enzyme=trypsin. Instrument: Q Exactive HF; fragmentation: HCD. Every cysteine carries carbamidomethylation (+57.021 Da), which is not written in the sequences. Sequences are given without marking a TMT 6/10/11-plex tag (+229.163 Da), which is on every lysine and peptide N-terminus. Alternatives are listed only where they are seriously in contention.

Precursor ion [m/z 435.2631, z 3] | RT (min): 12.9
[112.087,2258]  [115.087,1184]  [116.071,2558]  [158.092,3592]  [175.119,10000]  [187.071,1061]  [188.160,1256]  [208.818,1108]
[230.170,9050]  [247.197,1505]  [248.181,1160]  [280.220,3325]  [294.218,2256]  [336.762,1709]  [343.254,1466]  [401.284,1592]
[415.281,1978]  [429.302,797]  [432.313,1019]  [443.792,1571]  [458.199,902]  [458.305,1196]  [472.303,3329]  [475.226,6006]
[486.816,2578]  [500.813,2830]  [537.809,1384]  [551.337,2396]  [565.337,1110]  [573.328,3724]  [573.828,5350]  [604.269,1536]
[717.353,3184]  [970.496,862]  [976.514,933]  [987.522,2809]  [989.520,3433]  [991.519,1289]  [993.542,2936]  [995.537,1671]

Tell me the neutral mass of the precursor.
(m/z − 1.00728) × 3 = 1302.767 Da.

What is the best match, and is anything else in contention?
- KLEGGGER, 99%

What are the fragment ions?
175.119 (y1), 230.170 (whole tag), 475.226 (y5), 158.092 (y1-17), 472.303 (b5(2+)), 717.353 (y7), 500.813 (b6(2+)), 112.087 (immonium R-17), 294.218 (b1(2+)), 415.281 (b3(2+)), 443.792 (b4(2+)), 604.269 (y6), 565.337 (b7(2+)), 458.199 (y5-17)